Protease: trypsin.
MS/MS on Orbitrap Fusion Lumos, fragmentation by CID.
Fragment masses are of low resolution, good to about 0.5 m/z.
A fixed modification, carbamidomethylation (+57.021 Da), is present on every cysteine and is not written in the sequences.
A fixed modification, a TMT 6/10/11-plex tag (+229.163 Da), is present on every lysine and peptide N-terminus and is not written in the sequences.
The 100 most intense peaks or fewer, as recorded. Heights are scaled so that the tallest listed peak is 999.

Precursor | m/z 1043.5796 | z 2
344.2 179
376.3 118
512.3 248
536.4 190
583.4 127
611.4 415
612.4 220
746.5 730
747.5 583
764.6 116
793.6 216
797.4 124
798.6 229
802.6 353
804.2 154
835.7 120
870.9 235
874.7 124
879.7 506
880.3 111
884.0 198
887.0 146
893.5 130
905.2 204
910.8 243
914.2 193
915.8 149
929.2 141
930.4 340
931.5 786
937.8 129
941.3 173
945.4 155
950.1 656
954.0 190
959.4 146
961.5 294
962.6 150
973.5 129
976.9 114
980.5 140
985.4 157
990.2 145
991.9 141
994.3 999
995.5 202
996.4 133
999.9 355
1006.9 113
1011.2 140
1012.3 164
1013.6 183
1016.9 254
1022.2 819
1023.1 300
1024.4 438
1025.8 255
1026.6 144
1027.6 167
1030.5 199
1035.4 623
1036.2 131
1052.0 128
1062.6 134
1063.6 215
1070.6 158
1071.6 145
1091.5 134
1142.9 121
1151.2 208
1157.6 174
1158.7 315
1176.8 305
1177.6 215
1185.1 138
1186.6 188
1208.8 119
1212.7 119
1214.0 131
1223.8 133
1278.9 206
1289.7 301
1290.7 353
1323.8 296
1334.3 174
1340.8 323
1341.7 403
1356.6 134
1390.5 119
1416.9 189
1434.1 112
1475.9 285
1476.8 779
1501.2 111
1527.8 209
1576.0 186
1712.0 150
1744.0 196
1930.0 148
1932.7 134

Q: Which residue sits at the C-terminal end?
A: Lysine, K.

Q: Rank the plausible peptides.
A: NPAVWLNTSQPLCK (prob. 0.99)

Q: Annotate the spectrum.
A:
376.3 → y1
536.4 → y2
746.5 → y4
961.5 → y6
1062.6 → y7
1176.8 → y8
1289.7 → y9
1475.9 → y10
344.2 → b1
512.3 → b3
611.4 → b4
797.4 → b5
1212.7 → b9
1340.8 → b10
893.5 → b6-NH3
583.4 → a4
612.4 → b4 isotope
962.6 → y6 isotope
1177.6 → y8 isotope

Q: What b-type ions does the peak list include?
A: b1, b3, b4, b5, b9 and b10.

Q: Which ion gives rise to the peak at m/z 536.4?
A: That peak, m/z 536.4, is y2: the last 2 residues (CK), charge 1+.